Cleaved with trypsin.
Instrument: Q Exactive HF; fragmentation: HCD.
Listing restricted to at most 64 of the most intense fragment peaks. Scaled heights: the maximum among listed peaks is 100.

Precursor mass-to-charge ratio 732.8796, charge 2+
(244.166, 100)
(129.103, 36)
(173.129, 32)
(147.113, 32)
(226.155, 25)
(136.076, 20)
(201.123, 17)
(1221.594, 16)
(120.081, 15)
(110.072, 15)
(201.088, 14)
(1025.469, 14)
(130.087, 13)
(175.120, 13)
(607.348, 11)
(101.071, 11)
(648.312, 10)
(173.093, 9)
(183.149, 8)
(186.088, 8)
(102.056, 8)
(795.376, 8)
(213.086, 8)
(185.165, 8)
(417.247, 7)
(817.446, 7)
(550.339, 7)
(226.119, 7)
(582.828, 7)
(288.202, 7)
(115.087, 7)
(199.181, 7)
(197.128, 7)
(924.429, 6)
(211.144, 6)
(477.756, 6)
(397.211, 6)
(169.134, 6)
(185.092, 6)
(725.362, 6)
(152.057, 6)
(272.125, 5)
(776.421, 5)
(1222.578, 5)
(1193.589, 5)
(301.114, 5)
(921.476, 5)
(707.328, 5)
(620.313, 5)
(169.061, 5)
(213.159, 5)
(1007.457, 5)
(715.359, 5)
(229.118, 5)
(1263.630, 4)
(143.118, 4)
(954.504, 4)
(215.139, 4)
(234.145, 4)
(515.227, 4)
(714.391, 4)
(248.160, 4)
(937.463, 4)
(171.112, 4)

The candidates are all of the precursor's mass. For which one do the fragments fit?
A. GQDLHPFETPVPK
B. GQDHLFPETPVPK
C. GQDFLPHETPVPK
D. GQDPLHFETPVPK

Final answer: D, GQDPLHFETPVPK. b and y ion matches: 11 for A, 9 for B, 9 for C and 13 for D.

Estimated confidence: very strong
Fragment matches: 101.071 is Q immonium, 102.056 is E immonium, 110.072 is H immonium, 120.081 is F immonium, 129.103 is y1-H2O+, 130.087 is y1-NH3+, 147.113 is y1+, 169.061 is b2-NH3+, 169.134 is int. PV-CO, 183.149 is int. PL-CO, 185.092 is int. DP-CO, 186.088 is b2+, 197.128 is int. PV, 211.144 is int. PL, 213.086 is int. DP, 226.155 is y2-H2O+, 244.166 is y2+, 301.114 is b3+, 477.756 is y8++, 515.227 is int. HFET, 582.828 is y10++, 620.313 is a6+, 648.312 is b6+, 725.362 is int. PLHFET, 795.376 is b7+, 817.446 is y7+, 924.429 is b8+, 954.504 is y8+, 1007.457 is b9-H2O+, 1025.469 is b9+, 1193.589 is a11+, 1221.594 is b11+